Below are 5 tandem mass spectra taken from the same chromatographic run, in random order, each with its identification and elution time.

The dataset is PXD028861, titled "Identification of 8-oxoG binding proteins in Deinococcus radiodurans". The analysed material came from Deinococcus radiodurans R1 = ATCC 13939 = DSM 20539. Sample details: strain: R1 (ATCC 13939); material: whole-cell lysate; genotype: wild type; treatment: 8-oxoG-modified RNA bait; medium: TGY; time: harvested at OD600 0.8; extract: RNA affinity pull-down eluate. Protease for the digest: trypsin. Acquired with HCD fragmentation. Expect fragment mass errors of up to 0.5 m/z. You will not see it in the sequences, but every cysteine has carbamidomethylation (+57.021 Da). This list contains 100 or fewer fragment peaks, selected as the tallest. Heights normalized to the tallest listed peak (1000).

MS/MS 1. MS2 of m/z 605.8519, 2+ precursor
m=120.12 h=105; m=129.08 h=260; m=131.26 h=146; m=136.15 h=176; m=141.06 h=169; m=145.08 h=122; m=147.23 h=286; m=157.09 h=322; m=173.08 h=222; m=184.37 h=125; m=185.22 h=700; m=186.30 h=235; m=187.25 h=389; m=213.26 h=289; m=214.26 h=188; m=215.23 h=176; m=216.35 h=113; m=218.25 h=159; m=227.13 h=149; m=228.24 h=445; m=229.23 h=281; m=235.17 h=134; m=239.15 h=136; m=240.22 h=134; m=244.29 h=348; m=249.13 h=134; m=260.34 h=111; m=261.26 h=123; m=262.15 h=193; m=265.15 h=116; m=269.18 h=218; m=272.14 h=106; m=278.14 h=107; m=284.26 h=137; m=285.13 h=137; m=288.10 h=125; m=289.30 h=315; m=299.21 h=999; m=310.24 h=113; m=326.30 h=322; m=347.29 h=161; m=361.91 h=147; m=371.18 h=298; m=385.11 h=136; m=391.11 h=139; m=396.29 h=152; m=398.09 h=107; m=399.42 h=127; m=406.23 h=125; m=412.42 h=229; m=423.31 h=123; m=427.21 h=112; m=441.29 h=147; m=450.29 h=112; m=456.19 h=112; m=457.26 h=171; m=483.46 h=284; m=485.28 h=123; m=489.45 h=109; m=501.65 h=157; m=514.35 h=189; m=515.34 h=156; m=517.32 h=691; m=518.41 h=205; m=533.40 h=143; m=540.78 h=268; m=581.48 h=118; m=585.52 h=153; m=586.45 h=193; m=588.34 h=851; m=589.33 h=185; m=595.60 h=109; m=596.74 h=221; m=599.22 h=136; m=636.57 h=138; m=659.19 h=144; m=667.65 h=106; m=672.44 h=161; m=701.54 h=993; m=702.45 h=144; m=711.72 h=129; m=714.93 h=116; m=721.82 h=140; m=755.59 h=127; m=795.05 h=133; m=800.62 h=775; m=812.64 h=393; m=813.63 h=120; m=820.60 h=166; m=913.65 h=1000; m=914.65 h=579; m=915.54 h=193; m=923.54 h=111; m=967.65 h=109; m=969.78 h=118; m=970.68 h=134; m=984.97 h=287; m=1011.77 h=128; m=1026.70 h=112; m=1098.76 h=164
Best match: LAITGGIAHVMK
Probability: 99%
Close rivals: n/a
Interpreted peaks: 147.23 y1, 157.09 a2, 185.22 b2, 260.34 y2-H2O, 261.26 y2-NH3, 278.14 y2, 399.42 b4, 514.35 y4, 585.52 y5, 755.59 y7, 812.64 y8, 813.63 y8 isotope, 913.65 y9, 914.65 y9 isotope, 1026.70 y10
RT (min): 58.0

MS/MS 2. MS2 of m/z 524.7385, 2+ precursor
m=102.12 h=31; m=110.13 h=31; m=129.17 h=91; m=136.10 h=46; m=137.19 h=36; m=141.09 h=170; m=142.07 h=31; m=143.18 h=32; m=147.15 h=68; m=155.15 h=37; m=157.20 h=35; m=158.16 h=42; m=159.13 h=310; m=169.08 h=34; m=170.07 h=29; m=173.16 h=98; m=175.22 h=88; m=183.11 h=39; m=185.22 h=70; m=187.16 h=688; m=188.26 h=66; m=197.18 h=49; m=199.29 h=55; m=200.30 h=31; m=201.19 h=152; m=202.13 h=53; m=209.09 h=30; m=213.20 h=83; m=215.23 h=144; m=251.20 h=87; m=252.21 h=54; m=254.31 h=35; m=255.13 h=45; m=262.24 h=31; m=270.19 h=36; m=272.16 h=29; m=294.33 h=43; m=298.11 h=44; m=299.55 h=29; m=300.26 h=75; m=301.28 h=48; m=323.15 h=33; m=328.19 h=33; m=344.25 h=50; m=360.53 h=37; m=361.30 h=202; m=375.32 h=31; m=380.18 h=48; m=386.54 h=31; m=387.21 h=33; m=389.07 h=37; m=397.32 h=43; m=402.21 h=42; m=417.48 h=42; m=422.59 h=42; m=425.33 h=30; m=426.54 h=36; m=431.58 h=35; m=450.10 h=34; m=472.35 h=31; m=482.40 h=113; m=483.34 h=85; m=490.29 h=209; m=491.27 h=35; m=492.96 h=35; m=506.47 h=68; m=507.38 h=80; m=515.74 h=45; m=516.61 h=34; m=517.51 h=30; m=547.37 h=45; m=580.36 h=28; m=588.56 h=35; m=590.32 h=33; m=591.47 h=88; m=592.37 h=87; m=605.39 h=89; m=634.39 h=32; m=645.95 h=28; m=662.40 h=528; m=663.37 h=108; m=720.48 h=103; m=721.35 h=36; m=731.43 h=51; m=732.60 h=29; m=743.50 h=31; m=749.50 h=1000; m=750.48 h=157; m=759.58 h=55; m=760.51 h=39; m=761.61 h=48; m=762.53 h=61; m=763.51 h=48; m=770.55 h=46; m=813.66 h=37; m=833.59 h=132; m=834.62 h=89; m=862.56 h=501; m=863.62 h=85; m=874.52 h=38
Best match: GELSGDEWR
Probability: 99%
Close rivals: n/a
Interpreted peaks: 157.20 y1-H2O, 158.16 y1-NH3, 169.08 b2-H2O, 175.22 y1, 187.16 b2, 272.16 a3, 300.26 b3, 344.25 y2-NH3, 361.30 y2, 387.21 b4, 472.35 y3-H2O, 490.29 y3, 491.27 y3 isotope, 605.39 y4, 662.40 y5, 663.37 y5 isotope, 731.43 y6-H2O, 732.60 y6-H2O isotope, 749.50 y6, 750.48 y6 isotope, 862.56 y7, 863.62 y7 isotope, 874.52 b8
RT (min): 46.6

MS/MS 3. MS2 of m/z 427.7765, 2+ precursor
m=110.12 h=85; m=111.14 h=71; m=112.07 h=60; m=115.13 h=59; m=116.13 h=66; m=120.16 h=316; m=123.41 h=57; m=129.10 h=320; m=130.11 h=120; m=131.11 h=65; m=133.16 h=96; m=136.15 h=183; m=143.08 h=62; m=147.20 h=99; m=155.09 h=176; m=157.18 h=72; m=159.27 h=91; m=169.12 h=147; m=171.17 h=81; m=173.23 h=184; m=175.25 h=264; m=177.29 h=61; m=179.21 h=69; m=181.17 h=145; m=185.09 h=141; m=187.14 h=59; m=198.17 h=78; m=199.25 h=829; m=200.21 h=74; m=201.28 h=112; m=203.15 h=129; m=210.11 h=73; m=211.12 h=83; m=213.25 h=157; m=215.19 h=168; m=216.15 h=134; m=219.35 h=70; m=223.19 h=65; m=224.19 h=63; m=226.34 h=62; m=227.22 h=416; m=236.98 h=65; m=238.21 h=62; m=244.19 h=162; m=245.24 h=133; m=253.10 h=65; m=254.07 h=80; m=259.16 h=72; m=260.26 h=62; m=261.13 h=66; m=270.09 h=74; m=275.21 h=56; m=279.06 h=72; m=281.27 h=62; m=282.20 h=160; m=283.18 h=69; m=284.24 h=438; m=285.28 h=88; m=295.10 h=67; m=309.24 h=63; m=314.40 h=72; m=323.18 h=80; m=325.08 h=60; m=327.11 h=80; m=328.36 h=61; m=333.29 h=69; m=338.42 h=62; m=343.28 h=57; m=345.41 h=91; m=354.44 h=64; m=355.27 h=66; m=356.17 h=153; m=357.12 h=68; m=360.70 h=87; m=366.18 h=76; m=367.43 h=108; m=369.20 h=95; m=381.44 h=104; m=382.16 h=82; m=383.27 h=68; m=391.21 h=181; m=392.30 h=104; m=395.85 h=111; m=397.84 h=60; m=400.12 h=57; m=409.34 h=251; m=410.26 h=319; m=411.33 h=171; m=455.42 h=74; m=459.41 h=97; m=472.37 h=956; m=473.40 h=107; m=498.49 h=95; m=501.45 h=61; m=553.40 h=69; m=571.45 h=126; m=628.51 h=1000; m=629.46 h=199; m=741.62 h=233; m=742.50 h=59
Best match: LLGVPVTR
Probability: 98%
Close rivals: n/a
Interpreted peaks: 157.18 y1-H2O, 175.25 y1, 199.25 a2, 227.22 b2, 284.24 b3, 472.37 y4, 473.40 y4 isotope, 553.40 y5-H2O, 571.45 y5, 628.51 y6, 629.46 y6 isotope, 741.62 y7, 742.50 y7 isotope
RT (min): 54.1

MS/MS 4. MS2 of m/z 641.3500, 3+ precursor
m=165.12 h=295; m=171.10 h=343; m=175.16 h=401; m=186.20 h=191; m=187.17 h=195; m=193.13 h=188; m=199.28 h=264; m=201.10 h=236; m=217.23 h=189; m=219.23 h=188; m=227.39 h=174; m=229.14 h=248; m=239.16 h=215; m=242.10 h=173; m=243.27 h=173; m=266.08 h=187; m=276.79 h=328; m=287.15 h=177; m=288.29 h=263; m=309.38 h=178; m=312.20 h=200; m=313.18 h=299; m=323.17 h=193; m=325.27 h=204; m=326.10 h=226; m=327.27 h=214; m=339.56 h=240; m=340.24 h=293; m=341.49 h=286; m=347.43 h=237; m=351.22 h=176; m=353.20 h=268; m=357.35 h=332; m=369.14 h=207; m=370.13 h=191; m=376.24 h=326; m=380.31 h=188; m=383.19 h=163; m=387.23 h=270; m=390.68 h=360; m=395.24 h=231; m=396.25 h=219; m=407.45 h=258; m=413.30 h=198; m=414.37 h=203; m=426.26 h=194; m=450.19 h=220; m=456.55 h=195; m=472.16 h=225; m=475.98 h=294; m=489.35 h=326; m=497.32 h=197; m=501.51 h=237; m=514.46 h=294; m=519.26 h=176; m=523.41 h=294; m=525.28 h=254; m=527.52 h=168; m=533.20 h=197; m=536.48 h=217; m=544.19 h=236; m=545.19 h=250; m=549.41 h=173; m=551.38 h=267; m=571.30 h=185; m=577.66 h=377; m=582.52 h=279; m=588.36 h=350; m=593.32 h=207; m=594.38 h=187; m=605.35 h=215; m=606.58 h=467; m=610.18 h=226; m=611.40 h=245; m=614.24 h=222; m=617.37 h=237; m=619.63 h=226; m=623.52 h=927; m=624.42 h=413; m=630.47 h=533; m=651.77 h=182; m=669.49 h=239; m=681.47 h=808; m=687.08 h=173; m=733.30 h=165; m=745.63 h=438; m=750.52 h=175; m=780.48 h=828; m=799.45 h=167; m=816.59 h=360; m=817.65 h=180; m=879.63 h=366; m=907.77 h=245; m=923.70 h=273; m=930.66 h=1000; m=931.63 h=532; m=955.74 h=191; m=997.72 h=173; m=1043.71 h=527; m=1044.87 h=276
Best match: QEVPVGAVVLNADGEIVGR
Probability: 99%
Close rivals: n/a
Interpreted peaks: 175.16 y1, 340.24 b3-NH3, 357.35 b3, 630.47 y6, 681.47 b7, 745.63 y7, 780.48 b8, 816.59 y8, 817.65 y8 isotope, 879.63 b9, 930.66 y9, 931.63 y9 isotope, 1043.71 y10, 1044.87 y10 isotope
RT (min): 86.5

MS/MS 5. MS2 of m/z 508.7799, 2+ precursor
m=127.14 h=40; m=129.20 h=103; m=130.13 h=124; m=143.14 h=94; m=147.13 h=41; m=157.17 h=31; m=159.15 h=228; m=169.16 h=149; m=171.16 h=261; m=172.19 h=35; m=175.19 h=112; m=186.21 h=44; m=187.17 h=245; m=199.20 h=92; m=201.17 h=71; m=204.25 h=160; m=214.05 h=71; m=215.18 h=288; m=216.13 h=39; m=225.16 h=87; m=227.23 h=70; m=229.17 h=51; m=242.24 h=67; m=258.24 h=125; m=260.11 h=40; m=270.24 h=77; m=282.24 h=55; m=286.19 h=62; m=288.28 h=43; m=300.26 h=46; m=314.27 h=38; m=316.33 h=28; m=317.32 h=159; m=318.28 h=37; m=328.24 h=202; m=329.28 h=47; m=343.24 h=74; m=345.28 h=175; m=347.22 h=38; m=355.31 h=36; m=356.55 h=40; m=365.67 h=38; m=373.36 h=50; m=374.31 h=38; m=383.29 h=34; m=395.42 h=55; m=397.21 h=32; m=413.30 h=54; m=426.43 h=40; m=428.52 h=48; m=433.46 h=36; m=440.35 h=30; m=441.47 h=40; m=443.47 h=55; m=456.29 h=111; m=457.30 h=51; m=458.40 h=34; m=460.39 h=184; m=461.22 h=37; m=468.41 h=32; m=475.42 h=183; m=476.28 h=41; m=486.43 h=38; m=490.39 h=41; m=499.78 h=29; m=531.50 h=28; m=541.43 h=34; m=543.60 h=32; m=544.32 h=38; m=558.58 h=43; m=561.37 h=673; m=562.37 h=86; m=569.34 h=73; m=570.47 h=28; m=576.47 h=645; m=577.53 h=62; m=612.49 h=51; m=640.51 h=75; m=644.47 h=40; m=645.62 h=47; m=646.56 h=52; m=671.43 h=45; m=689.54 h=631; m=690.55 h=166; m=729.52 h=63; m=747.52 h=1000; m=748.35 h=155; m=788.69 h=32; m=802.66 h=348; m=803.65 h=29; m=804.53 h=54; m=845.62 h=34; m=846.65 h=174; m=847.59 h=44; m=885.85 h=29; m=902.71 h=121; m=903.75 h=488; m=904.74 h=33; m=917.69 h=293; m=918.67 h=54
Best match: LGVWTDAVR
Probability: 99%
Close rivals: n/a
Interpreted peaks: 143.14 a2, 157.17 y1-H2O, 159.15 imm(W), 171.16 b2, 175.19 y1, 242.24 a3, 270.24 b3, 328.24 y3-NH3, 345.28 y3, 456.29 b4, 460.39 y4, 461.22 y4 isotope, 544.32 y5-NH3, 561.37 y5, 562.37 y5 isotope, 729.52 y6-H2O, 747.52 y6, 748.35 y6 isotope, 846.65 y7, 847.59 y7 isotope, 903.75 y8, 904.74 y8 isotope
RT (min): 63.8